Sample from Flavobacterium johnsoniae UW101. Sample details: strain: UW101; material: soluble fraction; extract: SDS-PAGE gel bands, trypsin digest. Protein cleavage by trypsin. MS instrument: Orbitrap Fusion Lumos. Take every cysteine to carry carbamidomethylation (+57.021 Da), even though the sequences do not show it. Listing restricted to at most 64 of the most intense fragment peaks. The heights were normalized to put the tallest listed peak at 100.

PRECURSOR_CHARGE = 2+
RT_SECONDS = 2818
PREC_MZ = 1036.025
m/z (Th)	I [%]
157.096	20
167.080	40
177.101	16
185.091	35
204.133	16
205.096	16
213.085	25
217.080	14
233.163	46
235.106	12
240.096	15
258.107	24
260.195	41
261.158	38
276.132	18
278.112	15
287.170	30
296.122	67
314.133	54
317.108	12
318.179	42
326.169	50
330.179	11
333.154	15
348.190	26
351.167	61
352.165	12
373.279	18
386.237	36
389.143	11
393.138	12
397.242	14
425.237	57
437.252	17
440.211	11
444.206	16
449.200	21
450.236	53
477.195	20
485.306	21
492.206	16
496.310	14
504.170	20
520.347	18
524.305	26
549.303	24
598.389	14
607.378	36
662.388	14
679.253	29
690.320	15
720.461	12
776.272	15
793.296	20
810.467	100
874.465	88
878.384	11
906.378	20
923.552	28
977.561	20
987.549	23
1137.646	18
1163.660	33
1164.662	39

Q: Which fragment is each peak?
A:
* 810.467 = y(8)-CH4SO
* 874.465 = y(8)
* 351.167 = y(3)
* 425.237 = internal DVIP
* 450.236 = y(4)
* 326.169 = internal IPD
* 233.163 = a(2)
* 318.179 = b(3)
* 261.158 = b(2)
* 386.237 = y(4)-CH4SO
* 287.170 = y(3)-CH4SO
* 923.552 = y(9)-CH4SO
* 524.305 = internal PDIVV
* 549.303 = y(5)
* 987.549 = y(9)
* 485.306 = y(5)-CH4SO
* 1137.646 = y(11)-CH4SO
* 492.206 = internal NYDV
* 204.133 = y(2)
* 690.320 = b(6)-NH3
* 333.154 = y(3)-H2O
* 662.388 = y(6)
* 598.389 = y(6)-CH4SO
* 352.165 = internal FGF
* 393.138 = internal NYD

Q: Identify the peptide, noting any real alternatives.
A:
* LFGFQNYDVIPDIVVM[+15.9949]GK (very high)

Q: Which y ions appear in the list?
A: y2, y3, y4, y5, y6, y8 and y9.